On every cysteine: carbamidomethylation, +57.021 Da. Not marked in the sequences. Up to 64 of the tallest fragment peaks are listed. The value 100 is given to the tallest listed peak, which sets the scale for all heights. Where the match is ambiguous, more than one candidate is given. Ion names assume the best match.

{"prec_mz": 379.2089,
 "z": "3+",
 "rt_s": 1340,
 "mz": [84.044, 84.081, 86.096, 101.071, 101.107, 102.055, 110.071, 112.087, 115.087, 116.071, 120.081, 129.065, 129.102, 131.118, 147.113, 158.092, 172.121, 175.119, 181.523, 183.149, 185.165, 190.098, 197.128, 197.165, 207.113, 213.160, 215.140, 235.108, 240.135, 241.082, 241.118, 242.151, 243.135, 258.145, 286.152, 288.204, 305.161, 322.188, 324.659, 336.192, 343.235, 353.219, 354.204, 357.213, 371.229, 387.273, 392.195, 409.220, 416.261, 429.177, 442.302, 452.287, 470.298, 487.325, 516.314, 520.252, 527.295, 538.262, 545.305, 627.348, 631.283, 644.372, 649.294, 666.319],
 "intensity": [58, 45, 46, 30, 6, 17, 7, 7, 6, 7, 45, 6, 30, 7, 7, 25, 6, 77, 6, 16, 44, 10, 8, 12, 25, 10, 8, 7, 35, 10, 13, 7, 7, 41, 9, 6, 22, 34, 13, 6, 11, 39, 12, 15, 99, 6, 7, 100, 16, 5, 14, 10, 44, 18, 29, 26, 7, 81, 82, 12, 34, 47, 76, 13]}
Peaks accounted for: 175.12 y1 +R | 322.19 y2 +F | 409.22 y3 +S | 538.26 y4 +E | 666.32 y5 +Q | 258.15 b2 +KE | 371.23 b3 +I | 470.30 b4 +V | 158.09 y1-NH3 | 305.16 y2-NH3 | 392.20 y3-NH3 | 520.25 y4-H2O | 649.29 y5-NH3 | 324.66 y5-H2O^2 | 240.14 b2-H2O | 241.12 b2-NH3 | 353.22 b3-H2O | 354.20 b3-NH3 | 452.29 b4-H2O | 101.11 a1 | 343.24 a3 | 442.30 a4 | 185.17 int(IV-CO) | 207.11 int(SF-CO) | 213.16 int(IV) | 215.14 int(EI-CO) | 235.11 int(SF) | 243.14 int(EI) | 84.04 immonium E-H2O | 84.08 immonium K-NH3 | 86.10 immonium L/I | 101.07 immonium Q | 102.06 immonium E | 112.09 immonium R-NH3 | 120.08 immonium F
Top hit: KEIVQESFR (99%)
Molecular formula: C50H82N14O16
Calculated monoisotopic mass: 1134.6033 Da
Precursor error: +1.4 ppm
Matched intensity: 72%
Backbone bonds with an ion: 7 of 8
Protein match: Rhoptry neck protein RON5 (RON5, S8ERS3)
Position in protein: 543-551
Taxon: Toxoplasma gondii
Residues the ladder does not order: K1-E2

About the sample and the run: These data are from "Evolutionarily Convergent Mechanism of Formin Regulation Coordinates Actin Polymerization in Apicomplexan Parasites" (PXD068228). Derived from Toxoplasma gondii ME49. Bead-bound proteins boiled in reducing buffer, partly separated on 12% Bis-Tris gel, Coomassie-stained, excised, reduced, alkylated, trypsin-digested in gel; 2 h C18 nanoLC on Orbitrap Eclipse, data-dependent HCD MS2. Proteolysis: trypsin. These spectra were measured on Orbitrap Eclipse.